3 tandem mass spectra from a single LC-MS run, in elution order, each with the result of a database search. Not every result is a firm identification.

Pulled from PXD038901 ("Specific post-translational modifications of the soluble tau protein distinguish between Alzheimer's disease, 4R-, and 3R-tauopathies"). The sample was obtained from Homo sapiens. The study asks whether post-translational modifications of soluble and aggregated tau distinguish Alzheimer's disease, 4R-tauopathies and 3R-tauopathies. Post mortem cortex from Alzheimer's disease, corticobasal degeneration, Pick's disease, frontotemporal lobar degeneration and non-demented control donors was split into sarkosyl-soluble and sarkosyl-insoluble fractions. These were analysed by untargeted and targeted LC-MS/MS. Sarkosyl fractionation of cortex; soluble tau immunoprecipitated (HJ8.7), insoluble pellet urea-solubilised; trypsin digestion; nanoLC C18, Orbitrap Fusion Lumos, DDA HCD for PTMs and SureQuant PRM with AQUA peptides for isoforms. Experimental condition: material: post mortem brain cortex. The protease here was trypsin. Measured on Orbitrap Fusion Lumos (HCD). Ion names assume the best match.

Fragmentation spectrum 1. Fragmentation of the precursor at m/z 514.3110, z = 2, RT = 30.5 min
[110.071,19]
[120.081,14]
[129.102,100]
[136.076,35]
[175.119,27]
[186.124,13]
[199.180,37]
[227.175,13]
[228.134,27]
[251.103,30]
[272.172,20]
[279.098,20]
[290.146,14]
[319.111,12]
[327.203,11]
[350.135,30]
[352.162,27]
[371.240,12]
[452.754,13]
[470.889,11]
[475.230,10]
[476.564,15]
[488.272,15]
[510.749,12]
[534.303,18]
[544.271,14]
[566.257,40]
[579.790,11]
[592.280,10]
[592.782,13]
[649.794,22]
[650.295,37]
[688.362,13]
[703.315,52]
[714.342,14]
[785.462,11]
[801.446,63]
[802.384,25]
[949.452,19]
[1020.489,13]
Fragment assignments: y6 (688.362), y7 (801.446), b2 (227.175), y1-H2O (129.102), a2 (199.180)
Match: IILDNLQAK (prob. 0.50)
Observed mass: 1026.607 Da
Likely interfering peptide: LKDYAFVHFEDR (3+), giving y1 (175.119), y2 (290.146), y4 (566.257), y5 (703.315), y6 (802.384), y7 (949.452), y8 (1020.489)

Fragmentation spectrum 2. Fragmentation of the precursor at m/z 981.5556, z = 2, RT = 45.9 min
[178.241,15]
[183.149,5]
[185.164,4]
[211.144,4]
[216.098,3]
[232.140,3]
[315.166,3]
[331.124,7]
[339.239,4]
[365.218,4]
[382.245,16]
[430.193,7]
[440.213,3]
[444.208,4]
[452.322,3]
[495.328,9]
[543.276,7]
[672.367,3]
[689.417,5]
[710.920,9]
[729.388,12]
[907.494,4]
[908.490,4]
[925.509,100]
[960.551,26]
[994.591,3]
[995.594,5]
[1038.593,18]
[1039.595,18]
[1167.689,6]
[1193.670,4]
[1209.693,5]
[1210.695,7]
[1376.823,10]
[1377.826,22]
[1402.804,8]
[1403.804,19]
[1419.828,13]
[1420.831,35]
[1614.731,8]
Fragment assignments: nothing assigned
Match: no peptide assigned
Observed mass: 1961.097 Da

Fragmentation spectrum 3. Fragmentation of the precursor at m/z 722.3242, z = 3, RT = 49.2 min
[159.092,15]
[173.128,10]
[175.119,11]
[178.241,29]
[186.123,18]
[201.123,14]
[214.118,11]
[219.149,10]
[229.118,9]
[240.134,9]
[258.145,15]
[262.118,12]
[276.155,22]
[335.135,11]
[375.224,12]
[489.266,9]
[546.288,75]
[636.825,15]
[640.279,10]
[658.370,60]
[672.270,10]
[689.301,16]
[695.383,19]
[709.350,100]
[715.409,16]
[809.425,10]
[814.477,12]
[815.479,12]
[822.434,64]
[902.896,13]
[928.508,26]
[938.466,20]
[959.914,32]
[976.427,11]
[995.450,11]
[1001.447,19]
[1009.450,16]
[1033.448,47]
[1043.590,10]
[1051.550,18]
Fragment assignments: nothing assigned
Match: unassigned
Observed mass: 2163.951 Da